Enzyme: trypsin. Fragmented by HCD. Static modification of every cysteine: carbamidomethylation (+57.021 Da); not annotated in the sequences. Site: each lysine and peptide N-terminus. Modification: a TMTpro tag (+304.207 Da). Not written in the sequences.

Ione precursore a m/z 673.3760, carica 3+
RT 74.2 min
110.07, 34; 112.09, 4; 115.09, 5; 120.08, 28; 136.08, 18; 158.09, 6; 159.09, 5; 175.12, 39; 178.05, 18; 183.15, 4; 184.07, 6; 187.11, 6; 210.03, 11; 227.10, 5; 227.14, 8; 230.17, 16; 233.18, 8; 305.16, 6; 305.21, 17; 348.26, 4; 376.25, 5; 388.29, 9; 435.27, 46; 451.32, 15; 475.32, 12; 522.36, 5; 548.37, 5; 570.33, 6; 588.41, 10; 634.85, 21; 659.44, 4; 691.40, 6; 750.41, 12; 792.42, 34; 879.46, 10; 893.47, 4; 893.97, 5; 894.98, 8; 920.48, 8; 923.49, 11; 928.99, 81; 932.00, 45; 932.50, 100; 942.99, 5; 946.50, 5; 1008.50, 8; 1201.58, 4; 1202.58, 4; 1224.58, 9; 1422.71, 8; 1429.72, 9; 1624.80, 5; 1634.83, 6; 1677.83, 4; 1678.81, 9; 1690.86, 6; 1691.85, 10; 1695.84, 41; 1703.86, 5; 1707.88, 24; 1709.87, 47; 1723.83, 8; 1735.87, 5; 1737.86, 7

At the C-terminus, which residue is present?
Arginine [R].

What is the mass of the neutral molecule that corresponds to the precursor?
With 1.00728 as the proton mass, (m/z − 1.00728) × 3 = 2017.106 Da.

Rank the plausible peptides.
GKSEEELSDLFR [0.99]

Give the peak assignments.
R-NH3 immonium = 112.09, F immonium = 120.08, y1-NH3 = 158.09, y1 = 175.12, y2-NH3 = 305.16, intact tag = 305.21, y3 = 435.27, b5²⁺ = 570.33, b6²⁺ = 634.85, b7²⁺ = 691.40, y6 = 750.41, b9²⁺ = 792.42, y7 = 879.46, y8 = 1008.50, y10 = 1224.58

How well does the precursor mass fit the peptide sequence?
The calculated value is m/z 673.3732, and the resulting error is +4.2 ppm.

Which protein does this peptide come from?
Troponin C, slow skeletal and cardiac muscles (Tnnc1, P19123, Mus musculus), residues 91 to 102.